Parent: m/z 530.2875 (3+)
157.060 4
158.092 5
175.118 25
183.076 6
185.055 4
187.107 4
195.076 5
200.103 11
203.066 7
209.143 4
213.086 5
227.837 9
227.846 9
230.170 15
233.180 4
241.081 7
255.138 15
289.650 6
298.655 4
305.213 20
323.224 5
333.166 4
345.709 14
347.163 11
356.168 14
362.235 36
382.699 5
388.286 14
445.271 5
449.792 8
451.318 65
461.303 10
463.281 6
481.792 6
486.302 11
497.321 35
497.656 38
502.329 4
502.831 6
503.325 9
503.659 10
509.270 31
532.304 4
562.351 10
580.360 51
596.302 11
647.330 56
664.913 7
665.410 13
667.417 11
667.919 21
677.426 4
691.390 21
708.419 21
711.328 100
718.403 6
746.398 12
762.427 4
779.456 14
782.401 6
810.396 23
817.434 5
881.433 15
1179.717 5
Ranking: {"(tmtpro)-GM(ox)SDVAQEK(tmtpro)": "firm"}
Modifications: a TMTpro tag on the N-terminus, oxidation on M2 and a TMTpro tag on K9 | Mass error: -1.1 ppm | Share of listed intensity explained: 58% | Bond coverage: 8 of 8 | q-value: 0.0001 | Protein match: Protein flightless-1 homolog (FLII, Q13045) | Location: 448-456 | Species: Homo sapiens | Residues the ladder does not order: none
What each peak is:
b4: 711.328
y1: 451.318
b4-64: 647.330
y2: 580.360
b1: 362.235
b2: 509.270
b5: 810.396
y3-17: 691.390
y3: 708.419
intact tag: 305.213
b6: 881.433
y4: 779.456
y3-18(2+): 345.709
b5-64: 746.398
int(AQ): 200.103
b3: 596.302
y2-18: 562.351
int(SD): 203.066
a5: 782.401
b6-64: 817.434
b2-64: 445.271
y4-17: 762.427
int(SD-18): 185.055
b3-64: 532.304

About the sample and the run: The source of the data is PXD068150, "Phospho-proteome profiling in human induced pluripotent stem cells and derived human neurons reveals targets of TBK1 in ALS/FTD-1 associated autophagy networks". Organism of origin: Homo sapiens. Conditions of this sample: method: TMTpro 18-plex, Orbitrap HCD MS2. Enzyme: trypsin. The technique used to fragment the peptides was HCD.